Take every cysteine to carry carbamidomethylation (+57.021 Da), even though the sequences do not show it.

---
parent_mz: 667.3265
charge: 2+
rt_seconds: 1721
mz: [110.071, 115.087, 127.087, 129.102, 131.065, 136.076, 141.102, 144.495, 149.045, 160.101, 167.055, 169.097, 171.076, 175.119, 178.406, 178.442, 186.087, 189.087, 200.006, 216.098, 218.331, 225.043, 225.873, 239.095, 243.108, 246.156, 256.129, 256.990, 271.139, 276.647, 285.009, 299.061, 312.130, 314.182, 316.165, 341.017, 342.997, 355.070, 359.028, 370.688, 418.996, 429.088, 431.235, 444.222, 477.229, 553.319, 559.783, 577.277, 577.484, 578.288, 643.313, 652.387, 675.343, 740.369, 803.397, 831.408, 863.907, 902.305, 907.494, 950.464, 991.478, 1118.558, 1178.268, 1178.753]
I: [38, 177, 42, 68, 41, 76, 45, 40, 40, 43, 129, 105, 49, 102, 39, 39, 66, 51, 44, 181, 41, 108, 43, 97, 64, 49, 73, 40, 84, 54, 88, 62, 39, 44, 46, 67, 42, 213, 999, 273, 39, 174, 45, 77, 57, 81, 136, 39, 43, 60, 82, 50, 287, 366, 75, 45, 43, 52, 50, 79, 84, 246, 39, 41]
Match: SQPAFQPGSTASR
P(correct): 99%
PTMs: none
Calculated mass: 1332.6422 Da
Precursor mass error: -2.8 ppm
From protein: WD40 repeat protein (A0A0F7SSH5)
Protein's organism: Phaffia rhodozyma
Annotated peaks:
175.119  y1
216.098  b2
316.165  y3-NH3
559.783  y11(2+)
578.288  y6
675.343  y7
803.397  y8
950.464  y9
1118.558  y11

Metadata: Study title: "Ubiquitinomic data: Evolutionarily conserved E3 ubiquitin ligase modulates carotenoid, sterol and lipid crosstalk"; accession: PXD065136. Sample organism: Phaffia rhodozyma. Proteins were extracted from 12 h cultures in urea buffer, alkylated with iodoacetamide, digested with trypsin and desalted on C18. K-ε-GG peptides were enriched by antibody. Analysis used nanoLC C18 on a Q Exactive HF-X in positive mode, DDA top20 with HCD. Sample conditions: strain: CBS 6938; material: cells; time: 12 h culture; extract: K-ε-GG ubiquitin remnant peptide enrichment. Protease used: trypsin. Spectra from Q Exactive HF-X, fragmentation method HCD.